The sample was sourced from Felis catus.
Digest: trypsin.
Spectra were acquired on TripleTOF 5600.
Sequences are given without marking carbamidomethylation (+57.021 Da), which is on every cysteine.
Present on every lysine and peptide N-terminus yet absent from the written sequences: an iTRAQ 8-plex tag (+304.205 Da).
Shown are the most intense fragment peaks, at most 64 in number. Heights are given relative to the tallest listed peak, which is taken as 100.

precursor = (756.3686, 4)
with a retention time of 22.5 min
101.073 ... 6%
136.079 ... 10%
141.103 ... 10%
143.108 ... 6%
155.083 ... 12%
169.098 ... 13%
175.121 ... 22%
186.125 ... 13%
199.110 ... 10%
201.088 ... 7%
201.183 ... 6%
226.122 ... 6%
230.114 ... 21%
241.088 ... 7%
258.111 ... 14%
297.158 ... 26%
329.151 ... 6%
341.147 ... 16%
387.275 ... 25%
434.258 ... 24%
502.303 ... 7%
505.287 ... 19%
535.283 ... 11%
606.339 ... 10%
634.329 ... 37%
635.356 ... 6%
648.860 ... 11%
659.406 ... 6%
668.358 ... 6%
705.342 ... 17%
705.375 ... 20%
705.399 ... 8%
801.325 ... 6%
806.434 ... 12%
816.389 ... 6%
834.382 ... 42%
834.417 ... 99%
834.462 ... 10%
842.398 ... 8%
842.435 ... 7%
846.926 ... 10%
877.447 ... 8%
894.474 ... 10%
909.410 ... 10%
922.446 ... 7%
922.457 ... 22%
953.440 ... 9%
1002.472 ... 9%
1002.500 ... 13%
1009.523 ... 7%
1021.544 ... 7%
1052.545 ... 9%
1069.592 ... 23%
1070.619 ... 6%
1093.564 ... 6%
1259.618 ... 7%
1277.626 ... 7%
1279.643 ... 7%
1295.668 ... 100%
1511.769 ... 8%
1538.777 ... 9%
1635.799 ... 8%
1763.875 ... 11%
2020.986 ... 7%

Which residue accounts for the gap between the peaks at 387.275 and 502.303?
The step is 115.028; aspartate (D) has residue mass 115.027 and matches it.

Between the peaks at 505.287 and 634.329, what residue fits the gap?
Taking the difference yields 129.042, in agreement with glutamate (E), residue mass 129.043.

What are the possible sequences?
EAEAEPAQEAGPGADPEPAQDRDLVR, secure

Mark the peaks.
y11 1295.668; b5 834.417; b3 634.329; PAQ internal 297.158; y3 387.275; b1 434.258; y9 1069.592; y1 175.121; QE-CO internal 230.114; b4 705.375; b2 505.287; PGAD internal 341.147; QE internal 258.111; b7 1002.500; PA internal 169.098; GP internal 155.083; y9²⁺ 535.283; y17 1763.875; a3 606.339; PA-CO internal 141.103; y16²⁺ 846.926; y14 1538.777; y19-NH3²⁺ 1002.472; y9-NH3 1052.545; y15 1635.799; y4 502.303; b9 1259.618; y19 2020.986; AE internal 201.088; imm Q 101.073; b5-H2O 816.389; AGP internal 226.122

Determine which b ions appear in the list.
b1, b2, b3, b4, b5, b7 and b9.

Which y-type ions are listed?
y1, y3, y4, y9, y11, y14, y15, y16, y17 and y19.